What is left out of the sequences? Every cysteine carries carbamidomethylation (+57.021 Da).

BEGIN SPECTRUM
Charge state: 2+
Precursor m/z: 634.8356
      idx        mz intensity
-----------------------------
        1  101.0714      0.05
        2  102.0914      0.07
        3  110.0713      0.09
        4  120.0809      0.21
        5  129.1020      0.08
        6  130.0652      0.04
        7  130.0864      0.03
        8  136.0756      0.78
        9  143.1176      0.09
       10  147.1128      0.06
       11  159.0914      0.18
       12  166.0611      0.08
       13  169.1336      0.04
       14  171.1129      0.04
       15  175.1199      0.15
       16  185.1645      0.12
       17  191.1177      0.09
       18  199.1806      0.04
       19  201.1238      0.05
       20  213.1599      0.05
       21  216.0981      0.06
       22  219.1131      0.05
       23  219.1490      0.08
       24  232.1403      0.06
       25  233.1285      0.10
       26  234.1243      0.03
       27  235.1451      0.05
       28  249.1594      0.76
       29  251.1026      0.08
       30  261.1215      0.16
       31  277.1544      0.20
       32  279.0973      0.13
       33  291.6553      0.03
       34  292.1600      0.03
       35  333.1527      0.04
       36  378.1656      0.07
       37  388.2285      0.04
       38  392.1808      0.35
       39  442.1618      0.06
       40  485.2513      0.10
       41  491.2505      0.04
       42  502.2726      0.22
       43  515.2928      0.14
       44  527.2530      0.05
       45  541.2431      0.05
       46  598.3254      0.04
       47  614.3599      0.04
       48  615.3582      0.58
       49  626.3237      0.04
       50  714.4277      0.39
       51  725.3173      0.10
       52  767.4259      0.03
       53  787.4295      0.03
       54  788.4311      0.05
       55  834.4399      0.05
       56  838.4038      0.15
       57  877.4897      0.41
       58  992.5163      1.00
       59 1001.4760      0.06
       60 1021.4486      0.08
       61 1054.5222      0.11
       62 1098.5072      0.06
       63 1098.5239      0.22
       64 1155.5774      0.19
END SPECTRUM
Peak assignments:
  136.0756 imm Y
  175.1199 y1
  185.1645 int. VL-CO
  213.1599 int. VL
  249.1594 a2
  251.1026 int. YD-CO
  277.1544 b2
  279.0973 int. YD
  378.1656 int. DYV
  388.2285 y3
  392.1808 b3
  442.1618 int. YDY
  485.2513 y4-NH3
  491.2505 int. DYVL
  502.2726 y4
  598.3254 y5-NH3
  615.3582 y5
  626.3237 prec-NH3(2+)
  714.4277 y6
  877.4897 y7
  992.5163 y8
  1155.5774 y9
Match: LYDYVLNNVR 0.99
Calculated monoisotopic mass: 1267.6561 Da; Error: +0.4 ppm; Bonds covered: 8 of 9; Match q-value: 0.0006; Order not shown by the fragments: N8-V9

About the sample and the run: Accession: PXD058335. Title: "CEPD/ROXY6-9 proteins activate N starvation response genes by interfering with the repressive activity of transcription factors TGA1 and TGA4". Species of origin: Arabidopsis thaliana. Recorded for this sample: strain: Col-0; material: root; treatment: biotin 150 µM, 1 h; extract: streptavidin pull-down of biotinylated proteins. The digest was prepared with trypsin. Measurements were performed with Q Exactive HF as the instrument. Peaks come from MaxQuant's processed lists, in which most multiply charged fragments are given as 1+.